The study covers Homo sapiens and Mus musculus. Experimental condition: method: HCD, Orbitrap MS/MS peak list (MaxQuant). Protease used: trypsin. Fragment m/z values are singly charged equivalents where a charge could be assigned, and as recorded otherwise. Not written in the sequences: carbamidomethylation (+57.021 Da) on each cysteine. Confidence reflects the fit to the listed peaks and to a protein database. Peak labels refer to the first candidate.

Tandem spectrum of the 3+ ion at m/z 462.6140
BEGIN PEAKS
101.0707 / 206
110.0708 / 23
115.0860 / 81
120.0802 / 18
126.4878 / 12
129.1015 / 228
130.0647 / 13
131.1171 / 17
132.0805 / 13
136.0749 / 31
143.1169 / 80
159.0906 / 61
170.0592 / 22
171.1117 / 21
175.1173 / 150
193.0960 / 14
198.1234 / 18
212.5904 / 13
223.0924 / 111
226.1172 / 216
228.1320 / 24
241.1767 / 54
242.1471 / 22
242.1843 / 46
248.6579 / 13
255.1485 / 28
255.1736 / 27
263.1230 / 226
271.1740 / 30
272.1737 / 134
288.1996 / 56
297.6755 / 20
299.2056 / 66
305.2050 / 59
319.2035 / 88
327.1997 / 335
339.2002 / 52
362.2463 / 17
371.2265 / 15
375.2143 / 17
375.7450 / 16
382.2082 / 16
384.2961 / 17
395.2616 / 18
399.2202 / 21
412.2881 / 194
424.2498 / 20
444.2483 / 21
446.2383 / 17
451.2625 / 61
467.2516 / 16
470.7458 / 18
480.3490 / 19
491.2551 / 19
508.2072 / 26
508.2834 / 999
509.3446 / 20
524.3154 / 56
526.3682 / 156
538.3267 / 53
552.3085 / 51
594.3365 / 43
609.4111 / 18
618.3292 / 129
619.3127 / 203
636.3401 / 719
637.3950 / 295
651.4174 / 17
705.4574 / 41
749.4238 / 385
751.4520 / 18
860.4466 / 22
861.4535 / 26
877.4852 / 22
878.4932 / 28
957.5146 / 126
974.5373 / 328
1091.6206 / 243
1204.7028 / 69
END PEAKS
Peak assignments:
  175.1173 y1 +R
  288.1996 y2 +L
  451.2625 y3 +Y
  508.2834 y4 +G
  636.3401 y5 +Q
  749.4238 y6 +L
  375.2143 y6^2
  877.4852 y7 +Q
  974.5373 y8 +P
  242.1843 b2 +IK
  412.2881 b4 +AV
  509.3446 b5 +P
  255.1736 b5^2
  637.3950 b6 +Q
  319.2035 b6^2
  375.7450 b7^2 +L
  271.1740 y2-NH3
  491.2551 y4-NH3
  619.3127 y5-NH3
  860.4466 y7-NH3
  957.5146 y8-NH3
  395.2616 b4-NH3
  384.2961 a4
  143.1169 internal AV-CO
  171.1117 internal AV
  198.1234 internal PQ-CO
  226.1172 internal PQ
  242.1471 internal QL
  299.2056 internal KAV
  339.2002 internal PQL
  101.0707 imm. Q
  136.0749 imm. Y
Candidates, best first:
#1 IKAVPQLQGYLR 99%
Formula: C64H108N18O16
Explained intensity: 63%
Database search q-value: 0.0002
Source protein: Large ribosomal subunit protein eL6 (Rpl6, P47911)
Position in protein: 269-280
Taxon: Mus musculus
Order taken from the database: I1-K2, A3-V4